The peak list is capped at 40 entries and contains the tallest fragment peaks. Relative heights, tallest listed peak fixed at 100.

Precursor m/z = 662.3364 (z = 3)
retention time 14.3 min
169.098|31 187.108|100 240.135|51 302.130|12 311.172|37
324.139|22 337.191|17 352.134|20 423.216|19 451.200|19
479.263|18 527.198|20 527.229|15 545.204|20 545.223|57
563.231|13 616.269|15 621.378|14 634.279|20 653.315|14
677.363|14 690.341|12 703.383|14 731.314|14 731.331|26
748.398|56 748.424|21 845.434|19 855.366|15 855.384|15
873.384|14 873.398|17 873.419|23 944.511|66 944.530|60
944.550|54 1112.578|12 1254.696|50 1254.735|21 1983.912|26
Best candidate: APTPAPAAAPVPAAAPASSSDPA (high)
Mods: none; Monoisotopic mass: 1983.9902 Da; Intensity explained: 54%; Backbone bonds with an ion: 10 of 22; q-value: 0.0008; Protein: Eukaryotic translation initiation factor 3 subunit F (EIF3F, O00303); Residues: 28-50; Protein's organism: Homo sapiens; Order not fixed by the main ion series: A1-P2, T3-A8, P10-V11, P12-A13, P22-A23
Annotated peaks:
mz,ion
187.108,y2
302.130,y3
563.231,y6
634.279,y7
731.314,y8
873.398,y10
169.098,b2
677.363,b8
748.398,b9
944.511,b11
1254.696,b15
545.223,y6-H2O
616.269,y7-H2O
855.384,y10-H2O
240.135,int APA
311.172,int APAA
479.263,int PAPAAA

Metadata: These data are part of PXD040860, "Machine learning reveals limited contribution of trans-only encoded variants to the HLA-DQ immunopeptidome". Sample: Homo sapiens. No protease digestion was performed before the peptides were measured. Acquired on TripleTOF 5600.